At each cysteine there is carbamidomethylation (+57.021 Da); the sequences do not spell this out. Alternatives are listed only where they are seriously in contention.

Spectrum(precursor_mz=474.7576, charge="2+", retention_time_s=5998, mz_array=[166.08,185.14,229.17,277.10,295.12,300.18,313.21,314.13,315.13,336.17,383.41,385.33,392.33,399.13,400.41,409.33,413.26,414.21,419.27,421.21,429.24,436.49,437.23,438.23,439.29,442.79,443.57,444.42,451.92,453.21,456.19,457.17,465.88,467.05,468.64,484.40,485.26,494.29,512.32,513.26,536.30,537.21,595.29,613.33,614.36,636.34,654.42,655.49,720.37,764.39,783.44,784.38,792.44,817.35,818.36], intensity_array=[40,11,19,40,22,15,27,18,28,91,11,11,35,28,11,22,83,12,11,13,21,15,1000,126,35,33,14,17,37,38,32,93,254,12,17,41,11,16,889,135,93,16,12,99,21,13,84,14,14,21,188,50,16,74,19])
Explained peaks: {"336.17": "y3 +GM[Oxidation]L", "437.23": "y4 +T", "536.30": "y5 +V", "764.39": "y7 +DL", "413.26": "b4", "512.32": "b5 +V", "613.33": "b6 +T", "817.35": "b8 +GM[Oxidation]", "484.40": "a5", "465.88": "p-H2O++", "414.21": "b4 13C", "438.23": "y4 13C", "513.26": "b5 13C", "537.21": "y5 13C", "614.36": "b6 13C", "818.36": "b8 13C"}
Shortlist:
#1 ALDLVTGM[Oxidation]L (high, 99%)
Modifications: oxidation on M8
Mass error: +0.9 ppm
Share of listed intensity explained: 72%
Bond coverage: 5 of 8
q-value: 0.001
Source protein: Protocadherin gamma-C3 (PCDHGC3, Q9UN70)
Location: 296-304
Protein's organism: Homo sapiens
Measured neutral mass: 947.501 Da
Residues the ladder does not order: A1-L2, D3-L4, G7-M8

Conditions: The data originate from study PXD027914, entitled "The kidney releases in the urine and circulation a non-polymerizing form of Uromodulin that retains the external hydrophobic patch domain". The sample under study is from Homo sapiens. Conditions of this sample: method: Orbitrap Fusion Lumos, chymotrypsin digest, CID. Proteins were subjected to digestion with chymotrypsin. Ion dissociation was performed by CID. Fragment m/z values are accurate only to about 0.5.